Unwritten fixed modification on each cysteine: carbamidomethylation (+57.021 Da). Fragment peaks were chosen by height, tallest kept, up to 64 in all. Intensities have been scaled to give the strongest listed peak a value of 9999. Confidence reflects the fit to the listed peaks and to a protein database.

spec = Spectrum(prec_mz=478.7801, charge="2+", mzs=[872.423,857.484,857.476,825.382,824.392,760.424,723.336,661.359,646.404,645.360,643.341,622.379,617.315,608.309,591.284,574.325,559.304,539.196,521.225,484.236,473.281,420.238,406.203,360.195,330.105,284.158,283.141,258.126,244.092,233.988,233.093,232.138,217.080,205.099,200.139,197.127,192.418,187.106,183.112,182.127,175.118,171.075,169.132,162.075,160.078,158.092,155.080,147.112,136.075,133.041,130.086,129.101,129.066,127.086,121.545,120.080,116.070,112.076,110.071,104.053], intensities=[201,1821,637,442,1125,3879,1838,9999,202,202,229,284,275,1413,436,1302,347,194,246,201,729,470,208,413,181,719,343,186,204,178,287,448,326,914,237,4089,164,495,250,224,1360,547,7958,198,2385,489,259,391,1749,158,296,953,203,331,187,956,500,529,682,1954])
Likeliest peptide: VPVSTIQGR [99%]
Modifications: none | Chemical formula: C41H73N13O13 | Intensity explained: 59% | Backbone bonds with an ion: 8 of 8 | Measured neutral mass: 955.546 Da | Order not fixed by the main ion series: none
Assignments: 175.12 = y1, 232.14 = y2, 360.20 = y3, 473.28 = y4, 574.33 = y5, 661.36 = y6, 760.42 = y7, 857.48 = y8, 197.13 = b2, 158.09 = y1-NH3, 643.34 = y6-H2O, 420.24 = y8-H2O 2+, 169.13 = a2, 187.11 = internal-VS, 284.16 = internal-PVS

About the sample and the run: Protease: trypsin. Instrument used: Q Exactive. Processing: isotope clusters collapsed and converted to charge 1; other peaks left as measured.